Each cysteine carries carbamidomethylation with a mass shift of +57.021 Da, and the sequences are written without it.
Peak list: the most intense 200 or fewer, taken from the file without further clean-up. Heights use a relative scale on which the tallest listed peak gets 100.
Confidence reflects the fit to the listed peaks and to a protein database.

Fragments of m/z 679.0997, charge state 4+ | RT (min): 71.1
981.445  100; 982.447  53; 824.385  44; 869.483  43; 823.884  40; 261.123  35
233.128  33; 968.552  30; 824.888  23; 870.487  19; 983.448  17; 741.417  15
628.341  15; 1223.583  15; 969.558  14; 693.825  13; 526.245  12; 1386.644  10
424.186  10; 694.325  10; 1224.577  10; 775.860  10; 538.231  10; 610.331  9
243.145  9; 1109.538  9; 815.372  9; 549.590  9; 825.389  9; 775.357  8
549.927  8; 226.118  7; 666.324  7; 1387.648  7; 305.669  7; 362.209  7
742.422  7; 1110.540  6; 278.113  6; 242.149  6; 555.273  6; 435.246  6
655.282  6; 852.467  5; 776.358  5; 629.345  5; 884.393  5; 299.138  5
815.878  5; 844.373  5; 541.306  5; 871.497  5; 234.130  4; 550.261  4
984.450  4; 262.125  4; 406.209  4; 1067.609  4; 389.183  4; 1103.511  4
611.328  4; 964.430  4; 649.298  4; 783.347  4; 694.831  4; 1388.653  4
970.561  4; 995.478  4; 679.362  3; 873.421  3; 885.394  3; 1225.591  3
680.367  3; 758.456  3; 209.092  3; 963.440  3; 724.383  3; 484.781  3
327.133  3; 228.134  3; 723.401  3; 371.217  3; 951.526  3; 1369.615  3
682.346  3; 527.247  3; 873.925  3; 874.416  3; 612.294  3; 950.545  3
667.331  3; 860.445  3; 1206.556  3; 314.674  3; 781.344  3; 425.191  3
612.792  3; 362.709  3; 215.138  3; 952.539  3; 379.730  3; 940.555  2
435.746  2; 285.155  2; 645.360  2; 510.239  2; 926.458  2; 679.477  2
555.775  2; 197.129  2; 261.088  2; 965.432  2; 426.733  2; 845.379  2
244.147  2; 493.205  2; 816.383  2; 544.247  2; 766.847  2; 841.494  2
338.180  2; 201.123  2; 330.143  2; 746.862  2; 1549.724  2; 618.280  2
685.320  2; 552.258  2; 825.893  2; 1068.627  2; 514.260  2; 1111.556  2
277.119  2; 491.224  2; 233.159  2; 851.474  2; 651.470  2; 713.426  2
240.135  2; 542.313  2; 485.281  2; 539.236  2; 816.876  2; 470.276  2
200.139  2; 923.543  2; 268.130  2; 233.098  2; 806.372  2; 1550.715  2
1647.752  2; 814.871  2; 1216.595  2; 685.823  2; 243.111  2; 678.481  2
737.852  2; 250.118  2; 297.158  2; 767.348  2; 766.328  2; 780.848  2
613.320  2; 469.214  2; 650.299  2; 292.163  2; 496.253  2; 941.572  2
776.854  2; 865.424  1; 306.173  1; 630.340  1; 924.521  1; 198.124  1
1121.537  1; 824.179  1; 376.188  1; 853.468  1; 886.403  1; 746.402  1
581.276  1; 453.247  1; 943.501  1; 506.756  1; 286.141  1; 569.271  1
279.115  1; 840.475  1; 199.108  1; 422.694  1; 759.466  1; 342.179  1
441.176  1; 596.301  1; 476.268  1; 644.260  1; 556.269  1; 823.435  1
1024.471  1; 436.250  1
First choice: KVGANASLQVVPYYNKPTQEGMYR
Certainty: secure
Elemental formula: C121H189N33O36S; Theoretical neutral mass: 2712.3694 Da; Precursor error: +0.1 ppm; Bonds covered: 18 of 23; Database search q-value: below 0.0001; Protein match: 4-hydroxy-tetrahydrodipicolinate synthase (dapA, Q1LPH2); Location: 96-119; Organism: Cupriavidus metallidurans; Order not shown by the fragments: K1-N5, Y23-R24
What each peak is:
  981.445 y(8)
  982.447 y(8) isotope
  824.385 y(13) 2+ isotope
  869.483 b(9)
  823.884 y(13) 2+
  261.123 int(PY)
  233.128 int(PY-CO)
  968.552 b(10)
  824.888 y(13) 2+ 2nd isotope
  870.487 b(9) isotope
  983.448 y(8) 2nd isotope
  741.417 b(8)
  628.341 b(7)
  1223.583 y(10)
  969.558 b(10) isotope
  693.825 y(11) 2+
  526.245 y(4)
  1386.644 y(11)
  424.186 int(PYY)
  694.325 y(11) 2+ isotope
  1224.577 y(10) isotope
  775.860 y(12) 2+ isotope
  538.231 int(PYYN)
  610.331 b(7)-H2O
  243.145 int(NK)
  1109.538 y(9)
  815.372 y(13)-NH3 2+
  549.590 y(13) 3+
  825.389 y(13) 2+ 3rd isotope
  775.357 y(12) 2+
  549.927 y(13) 3+ isotope
  666.324 int(PYYNK)
  1387.648 y(11) isotope
  305.669 b(7)-H2O 2+
  362.209 b(8)-H2O 2+
  742.422 b(8) isotope
  1110.540 y(9) isotope
  278.113 int(YN)
  242.149 int(LQ)
  555.273 y(9) 2+
  435.246 b(9) 2+
  655.282 y(5)
  852.467 b(9)-NH3
  776.358 y(12) 2+ 2nd isotope
  629.345 b(7) isotope
  884.393 y(7)
  299.138 int(YY-CO)
  815.878 y(13)-NH3 2+ isotope
  541.306 b(6)
  871.497 b(9) 2nd isotope
  234.130 int(PY-CO) isotope
  550.261 y(13) 3+ 2nd isotope
  984.450 y(8) 3rd isotope
  262.125 int(PY) isotope
  406.209 int(YNK)
  1067.609 b(11)
  611.328 b(7)-H2O isotope
  964.430 y(8)-NH3
  783.347 y(6)
  694.831 y(11) 2+ 2nd isotope
  1388.653 y(11) 2nd isotope
  970.561 b(10) 2nd isotope
  873.421 y(14) 2+
  885.394 y(7) isotope
  1225.591 y(10) 2nd isotope
  963.440 y(8)-H2O
  484.781 b(10) 2+
  327.133 int(YY)
  228.134 int(QV)
  371.217 b(8) 2+
  951.526 b(10)-NH3
  1369.615 y(11)-NH3
  527.247 y(4) isotope
  873.925 y(14) 2+ isotope
  612.294 y(10) 2+
  950.545 b(10)-H2O
  667.331 int(PYYNK) isotope
  1206.556 y(10)-NH3
  314.674 b(7) 2+
  425.191 int(PYY) isotope
  612.792 y(10) 2+ isotope
  362.709 b(8)-H2O 2+ isotope
  940.555 a(10)
  435.746 b(9) 2+ isotope
  555.775 y(9) 2+ isotope
  197.129 int(VP)
  965.432 y(8)-NH3 isotope
  426.733 b(9)-NH3 2+
  244.147 int(NK) isotope
  816.383 y(13)-NH3 2+ 2nd isotope
  766.847 y(12)-NH3 2+
  841.494 a(9)
  338.180 y(2)
  201.123 int(SL)
  1549.724 y(12)
  685.320 y(11)-NH3 2+
  491.224 y(8) 2+
  851.474 b(9)-H2O
  713.426 a(8)
  542.313 b(6) isotope
  485.281 b(10) 2+ isotope
  539.236 int(PYYN) isotope
  470.276 b(5)
  200.139 int(QV-CO)
  1550.715 y(12) isotope
  814.871 y(13)-H2O 2+
  685.823 y(11)-NH3 2+ isotope
  250.118 int(YN-CO)
  767.348 y(12)-NH3 2+ isotope
  766.328 y(6)-NH3
  469.214 y(3)
  776.854 y(12) 2+ 3rd isotope
  306.173 b(7)-H2O 2+ isotope
  853.468 b(9)-NH3 isotope
  886.403 y(7) 2nd isotope
  453.247 b(5)-NH3
  569.271 int(YYNK)
  279.115 int(YN) isotope
  199.108 int(PT)
  342.179 int(VGAN)
  441.176 int(YYN)
  476.268 b(10)-NH3 2+
  436.250 b(9) 2+ 2nd isotope

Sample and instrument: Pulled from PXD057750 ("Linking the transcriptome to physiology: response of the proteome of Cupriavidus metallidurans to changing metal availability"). Sample origin: Cupriavidus metallidurans CH34. Sample details: medium: Tris-buffered mineral salt medium with sodium gluconate. Protease used: trypsin. Spectra were acquired by HCD fragmentation; the instrument was Orbitrap Exploris 480.